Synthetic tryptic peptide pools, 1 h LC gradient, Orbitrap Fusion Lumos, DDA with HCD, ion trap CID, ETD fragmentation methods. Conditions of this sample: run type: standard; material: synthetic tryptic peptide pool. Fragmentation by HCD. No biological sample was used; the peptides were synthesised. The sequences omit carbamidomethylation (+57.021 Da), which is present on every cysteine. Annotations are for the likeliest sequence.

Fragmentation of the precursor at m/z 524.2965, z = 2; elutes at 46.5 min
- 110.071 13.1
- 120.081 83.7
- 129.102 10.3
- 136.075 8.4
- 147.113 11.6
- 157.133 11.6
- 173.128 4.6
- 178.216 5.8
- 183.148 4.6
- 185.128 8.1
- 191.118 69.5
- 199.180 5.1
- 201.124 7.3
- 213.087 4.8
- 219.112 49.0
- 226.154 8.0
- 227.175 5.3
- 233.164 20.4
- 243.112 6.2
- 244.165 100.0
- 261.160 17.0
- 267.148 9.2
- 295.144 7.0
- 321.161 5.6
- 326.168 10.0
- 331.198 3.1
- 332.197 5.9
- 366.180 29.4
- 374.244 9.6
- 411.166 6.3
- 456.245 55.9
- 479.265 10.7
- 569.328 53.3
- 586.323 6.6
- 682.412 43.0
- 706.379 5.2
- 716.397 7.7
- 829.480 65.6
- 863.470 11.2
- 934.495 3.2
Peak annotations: 120.08 -> Imm-F | 129.10 -> y1-H2O | 147.11 -> y1 | 191.12 -> a2 | 199.18 -> internal-IL-CO | 213.09 -> internal-PD | 219.11 -> b2 | 226.15 -> y2-H2O | 227.18 -> internal-IL | 233.16 -> internal-FI-CO | 244.17 -> y2 | 261.16 -> internal-FI | 267.15 -> internal-FF-CO | 295.14 -> internal-FF | 326.17 -> internal-LPD | 366.18 -> b3 | 374.24 -> internal-FIL | 456.25 -> y4 | 479.27 -> b4 | 569.33 -> y5 | 682.41 -> y6 | 829.48 -> y7
Proposed peptide: AFFILPDPK
Probability correct: 99%
Runners-up: none in contention
Mods: none
Chemical formula: C53H78N10O12
Precursor error: -1.5 ppm
Bonds covered: 6 of 8
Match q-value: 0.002